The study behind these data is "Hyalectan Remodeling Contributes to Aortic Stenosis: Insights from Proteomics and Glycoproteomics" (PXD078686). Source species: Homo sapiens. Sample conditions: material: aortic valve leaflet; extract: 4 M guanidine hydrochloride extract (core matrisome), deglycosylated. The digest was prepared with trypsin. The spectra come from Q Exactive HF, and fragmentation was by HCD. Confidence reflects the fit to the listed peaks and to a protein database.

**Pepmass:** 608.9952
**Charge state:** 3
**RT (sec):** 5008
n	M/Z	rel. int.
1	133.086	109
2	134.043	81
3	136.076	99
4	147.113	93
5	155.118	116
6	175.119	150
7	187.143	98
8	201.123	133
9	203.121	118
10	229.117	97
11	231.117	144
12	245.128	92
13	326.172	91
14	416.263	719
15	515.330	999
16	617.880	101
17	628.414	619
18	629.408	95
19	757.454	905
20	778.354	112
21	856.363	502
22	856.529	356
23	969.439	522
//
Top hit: VMAC(cam)EPPALVELVAAVR
How sure: confident
PTMs: carbamidomethylation on C4; Molecular formula: C80H137N21O23S2; Error: +0.0 ppm; Bonds covered: 9 of 16; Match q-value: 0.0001; Protein: Soluble scavenger receptor cysteine-rich domain-containing protein SSC5D (SSC5D, A1L4H1); Species: Homo sapiens
Annotated peaks: y1 at 175.119 | internal VE-CO at 201.123 | a2 at 203.121 | internal VE at 229.117 | b2 at 231.117 | y4 at 416.263 | y5 at 515.330 | y12++ at 617.880 | y6 at 628.414 | y7 at 757.454 | b8 at 856.363 | y8 at 856.529 | b9 at 969.439